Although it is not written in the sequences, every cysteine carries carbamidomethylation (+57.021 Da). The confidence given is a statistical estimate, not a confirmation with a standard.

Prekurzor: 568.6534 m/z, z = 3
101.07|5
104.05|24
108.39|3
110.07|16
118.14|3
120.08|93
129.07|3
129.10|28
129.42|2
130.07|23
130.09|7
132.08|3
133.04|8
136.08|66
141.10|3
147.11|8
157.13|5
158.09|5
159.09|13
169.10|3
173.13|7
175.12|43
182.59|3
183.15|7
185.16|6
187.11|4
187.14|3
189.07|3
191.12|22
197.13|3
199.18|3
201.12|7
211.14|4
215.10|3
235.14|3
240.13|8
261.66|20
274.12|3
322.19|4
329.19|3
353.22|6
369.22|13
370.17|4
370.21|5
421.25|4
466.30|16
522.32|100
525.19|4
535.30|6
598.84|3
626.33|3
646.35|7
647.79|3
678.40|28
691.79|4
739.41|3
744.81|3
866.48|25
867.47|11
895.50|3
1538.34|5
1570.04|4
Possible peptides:
1. LPAALLCVGMGVPLHR (confidence 99%)
Molecular formula: C76H130N22O18S2 | Bond coverage: 9 of 15 | Protein match: Acetyl-CoA carboxylase, putative (Tb08.10K10.720, Q57YR7) | Protein's organism: Trypanosoma brucei | Precursor neutral mass: 1702.938 Da
Identified fragments:
104.05 → M immonium
110.07 → H immonium
133.04 → C(cam) immonium
141.10 → int. PA-CO
158.09 → y1-NH3
169.10 → int. PA
175.12 → y1
183.15 → a2
189.07 → int. GM
197.13 → int. VP
211.14 → b2
240.13 → int. PAA
261.66 → y4²⁺
274.12 → int. LC
353.22 → b4
466.30 → b5
522.32 → y4
678.40 → y6
739.41 → b7
866.48 → y8
895.50 → b9

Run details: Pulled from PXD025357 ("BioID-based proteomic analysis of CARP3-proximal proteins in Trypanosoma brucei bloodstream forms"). The material is from Trypanosoma brucei. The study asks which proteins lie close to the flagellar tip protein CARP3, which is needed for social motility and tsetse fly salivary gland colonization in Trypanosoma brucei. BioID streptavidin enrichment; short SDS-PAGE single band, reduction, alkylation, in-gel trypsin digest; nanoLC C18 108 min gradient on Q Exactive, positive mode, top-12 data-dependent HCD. Sample details: material: cells; time: bloodstream form. Protease for the digest: trypsin. The peptides were measured on Q Exactive. The peak lists were processed by MaxQuant, which moves fragments of known charge to their 1+ m/z.